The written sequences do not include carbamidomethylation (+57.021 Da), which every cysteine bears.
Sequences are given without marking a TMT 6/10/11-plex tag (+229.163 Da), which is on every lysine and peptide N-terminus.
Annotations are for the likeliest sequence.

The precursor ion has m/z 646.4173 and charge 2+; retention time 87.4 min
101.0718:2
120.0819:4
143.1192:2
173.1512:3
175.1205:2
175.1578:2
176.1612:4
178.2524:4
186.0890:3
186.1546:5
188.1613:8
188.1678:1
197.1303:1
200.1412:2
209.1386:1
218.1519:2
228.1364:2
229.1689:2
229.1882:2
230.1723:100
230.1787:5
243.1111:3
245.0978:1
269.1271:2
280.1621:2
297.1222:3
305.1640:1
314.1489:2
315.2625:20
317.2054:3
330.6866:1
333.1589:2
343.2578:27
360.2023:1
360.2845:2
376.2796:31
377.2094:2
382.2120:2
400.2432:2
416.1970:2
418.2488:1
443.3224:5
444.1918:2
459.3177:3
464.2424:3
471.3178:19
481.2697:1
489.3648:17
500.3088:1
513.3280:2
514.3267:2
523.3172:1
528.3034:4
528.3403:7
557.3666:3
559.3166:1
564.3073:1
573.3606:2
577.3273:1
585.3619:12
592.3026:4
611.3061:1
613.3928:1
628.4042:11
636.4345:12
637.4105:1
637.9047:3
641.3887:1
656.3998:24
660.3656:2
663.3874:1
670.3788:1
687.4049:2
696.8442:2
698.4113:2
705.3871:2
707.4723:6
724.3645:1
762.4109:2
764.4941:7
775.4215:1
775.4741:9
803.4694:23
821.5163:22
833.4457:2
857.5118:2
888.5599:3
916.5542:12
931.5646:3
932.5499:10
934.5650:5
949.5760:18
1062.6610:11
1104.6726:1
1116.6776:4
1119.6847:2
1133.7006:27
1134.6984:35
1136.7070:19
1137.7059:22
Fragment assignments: 376.28 y1 +K; 489.36 y2 +L; 636.43 y3 +F; 707.47 y4 +A; 764.49 y5 +G; 821.52 y6 +G; 949.58 y7 +Q; 343.26 b1 +L; 471.32 b2 +Q; 528.34 b3 +G; 585.36 b4 +G; 656.40 b5 +A; 803.47 b6 +F; 916.55 b7 +L; 932.55 y7-NH3; 315.26 a1; 443.32 a2; 557.37 a4; 628.40 a5; 775.47 a6; 888.56 a7; 637.41 p-H2O^2; 637.90 p-NH3^2; 186.09 internal QG; 243.11 internal QGG; 314.15 internal QGGA; 333.16 internal GGAF; 101.07 Imm-Q; 120.08 Imm-F; 230.17 cleaved tag
Proposed peptide: LQGGAFLK (99%)
Elemental formula: C55[13C]8H104N12[15N]2O14
Calculated mass: 1290.8066 Da
Mass error: +10.4 ppm
Explained intensity: 62%
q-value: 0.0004
From protein: Flagellar protein FliL (Dhaf_4144, B8FTR0)
Organism: Desulfitobacterium hafniense
Observed mass: 1290.820 Da
Cleavage: one end was not made by the enzyme

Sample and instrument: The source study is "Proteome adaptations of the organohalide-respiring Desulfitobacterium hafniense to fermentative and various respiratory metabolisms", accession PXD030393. Species sampled: Desulfitobacterium hafniense DCB-2. The sample: strain: DCB-2; material: cells; extract: OFF-Gel peptide fraction; fraction: 12. The digest was prepared with trypsin. Note that the data were acquired on Orbitrap Fusion Lumos with HCD fragmentation.